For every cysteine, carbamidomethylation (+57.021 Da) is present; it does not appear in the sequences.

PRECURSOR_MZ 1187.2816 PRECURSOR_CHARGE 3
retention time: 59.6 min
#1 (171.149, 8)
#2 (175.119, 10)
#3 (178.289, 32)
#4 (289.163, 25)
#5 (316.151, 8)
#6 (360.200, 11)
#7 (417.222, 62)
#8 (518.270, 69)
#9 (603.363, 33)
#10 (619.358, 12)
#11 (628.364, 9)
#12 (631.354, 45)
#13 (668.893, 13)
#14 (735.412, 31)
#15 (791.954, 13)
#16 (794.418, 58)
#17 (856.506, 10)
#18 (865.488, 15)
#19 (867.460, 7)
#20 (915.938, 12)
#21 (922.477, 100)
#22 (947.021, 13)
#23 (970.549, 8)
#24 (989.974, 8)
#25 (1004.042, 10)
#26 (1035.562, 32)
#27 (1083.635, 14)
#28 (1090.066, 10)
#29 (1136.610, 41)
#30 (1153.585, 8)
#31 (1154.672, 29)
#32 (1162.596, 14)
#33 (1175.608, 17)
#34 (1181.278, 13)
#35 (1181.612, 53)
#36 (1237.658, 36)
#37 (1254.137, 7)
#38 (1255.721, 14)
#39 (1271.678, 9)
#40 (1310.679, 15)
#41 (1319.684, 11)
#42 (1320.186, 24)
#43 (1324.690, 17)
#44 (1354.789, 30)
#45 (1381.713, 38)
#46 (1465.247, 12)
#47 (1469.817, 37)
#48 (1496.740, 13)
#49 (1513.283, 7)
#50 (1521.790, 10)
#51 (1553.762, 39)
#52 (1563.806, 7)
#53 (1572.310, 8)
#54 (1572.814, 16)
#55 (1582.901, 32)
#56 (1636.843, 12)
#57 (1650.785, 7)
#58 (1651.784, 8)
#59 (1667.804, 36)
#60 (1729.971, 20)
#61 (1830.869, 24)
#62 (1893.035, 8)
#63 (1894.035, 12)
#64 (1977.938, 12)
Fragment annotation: [(175.119, "y1"), (289.163, "y2"), (360.200, "y3"), (417.222, "y4"), (518.270, "y5"), (631.354, "y6"), (794.418, "y7"), (922.477, "y8"), (1035.562, "y9"), (1136.610, "y10"), (1237.658, "y11"), (1324.690, "y12"), (1381.713, "y13"), (1496.740, "y14"), (1553.762, "y15"), (1667.804, "y16"), (1830.869, "y17"), (915.938, "y17++"), (1977.938, "y18"), (603.363, "b5"), (856.506, "b8"), (970.549, "b9"), (1083.635, "b10"), (1154.672, "b11"), (1255.721, "b12"), (628.364, "b12++"), (1354.789, "b13"), (1469.817, "b14"), (735.412, "b14++"), (1582.901, "b15"), (791.954, "b15++"), (1729.971, "b16"), (865.488, "b16++"), (1893.035, "b17"), (947.021, "b17++"), (1004.042, "b18++"), (1090.066, "b20++"), (1319.684, "b25++"), (1465.247, "b27++"), (1521.790, "b28++"), (1572.310, "b29++"), (1650.785, "y16-NH3"), (619.358, "b12-H2O++"), (668.893, "b13-H2O++"), (1153.585, "b22-NH3++"), (1254.137, "b24-H2O++"), (1310.679, "b25-H2O++"), (1513.283, "b28-NH3++"), (1563.806, "b29-NH3++"), (171.149, "a2"), (1181.278, "parent-H2O+++"), (1181.612, "parent-NH3+++"), (316.151, "internal TVD"), (1320.186, "b25++ isotope"), (1572.814, "b29++ isotope"), (1651.784, "y16-NH3 isotope"), (1894.035, "b17 isotope")]
Peptide matches:
1. VVFTRPGVNLATVDIFYNGDGSTTIQYLTGANR, probability 99%
Chemical formula: C159H247N43O50
Error: +3.4 ppm
Matched intensity: 93%
Protein: mRNA endoribonuclease toxin LS (rnlA, P52129)
Position in protein: 46-78
Order taken from the database: V1-R5, P6-V8

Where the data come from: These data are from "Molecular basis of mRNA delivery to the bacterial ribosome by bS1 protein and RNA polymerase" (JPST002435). In terms of species, the sample is from Escherichia coli. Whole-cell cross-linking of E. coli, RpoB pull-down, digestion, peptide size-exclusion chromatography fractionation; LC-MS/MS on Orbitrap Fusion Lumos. Experimental condition: fraction: peptide SEC fraction 6. Proteins were digested with trypsin. The spectra come from Orbitrap Fusion Lumos, and fragmentation was by HCD.